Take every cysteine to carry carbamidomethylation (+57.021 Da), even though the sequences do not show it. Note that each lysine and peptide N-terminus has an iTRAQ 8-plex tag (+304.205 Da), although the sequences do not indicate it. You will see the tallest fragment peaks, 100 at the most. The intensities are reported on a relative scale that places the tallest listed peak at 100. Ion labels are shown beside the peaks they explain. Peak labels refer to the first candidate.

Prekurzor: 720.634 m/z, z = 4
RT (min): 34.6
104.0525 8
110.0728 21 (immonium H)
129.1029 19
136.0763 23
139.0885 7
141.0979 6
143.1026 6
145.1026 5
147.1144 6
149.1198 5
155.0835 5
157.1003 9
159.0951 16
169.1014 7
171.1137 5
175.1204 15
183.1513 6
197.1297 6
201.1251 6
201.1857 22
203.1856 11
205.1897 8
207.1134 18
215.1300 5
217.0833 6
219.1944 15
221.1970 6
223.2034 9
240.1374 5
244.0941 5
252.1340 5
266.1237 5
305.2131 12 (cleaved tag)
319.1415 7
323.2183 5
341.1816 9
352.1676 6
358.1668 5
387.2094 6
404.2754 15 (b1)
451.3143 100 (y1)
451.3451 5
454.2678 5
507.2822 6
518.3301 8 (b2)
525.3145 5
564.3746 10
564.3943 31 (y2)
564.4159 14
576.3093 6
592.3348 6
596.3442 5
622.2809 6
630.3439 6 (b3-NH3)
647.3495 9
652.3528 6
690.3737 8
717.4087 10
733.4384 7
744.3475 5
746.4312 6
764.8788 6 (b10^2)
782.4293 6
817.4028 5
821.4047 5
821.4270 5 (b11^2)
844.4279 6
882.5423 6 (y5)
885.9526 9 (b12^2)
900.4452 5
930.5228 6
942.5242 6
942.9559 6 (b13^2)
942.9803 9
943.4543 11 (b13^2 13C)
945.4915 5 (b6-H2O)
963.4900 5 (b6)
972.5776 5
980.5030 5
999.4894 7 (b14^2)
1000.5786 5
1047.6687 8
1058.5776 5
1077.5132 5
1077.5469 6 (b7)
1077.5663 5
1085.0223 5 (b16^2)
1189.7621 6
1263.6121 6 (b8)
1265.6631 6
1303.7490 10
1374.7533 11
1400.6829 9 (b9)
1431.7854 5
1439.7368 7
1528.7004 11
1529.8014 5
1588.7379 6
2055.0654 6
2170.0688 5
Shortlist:
#1 VNESTQNWHQLENIGNFIK - high, 99%
Modifications: only the fixed ones | Elemental formula: C114[13C]14H199N35[15N]2O38 | Calculated monoisotopic mass: 2878.5187 Da | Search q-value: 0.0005 | Protein match: Calponin (CNN1, A0ABI7ZW27) | Location: 98-116

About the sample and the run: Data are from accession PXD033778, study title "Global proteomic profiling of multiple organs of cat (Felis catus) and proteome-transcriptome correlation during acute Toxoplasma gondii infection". Source organism: Felis catus. Recorded for this sample: time: 7 days post-infection. Digestion of the proteins employed trypsin. MS/MS acquired on TripleTOF 5600.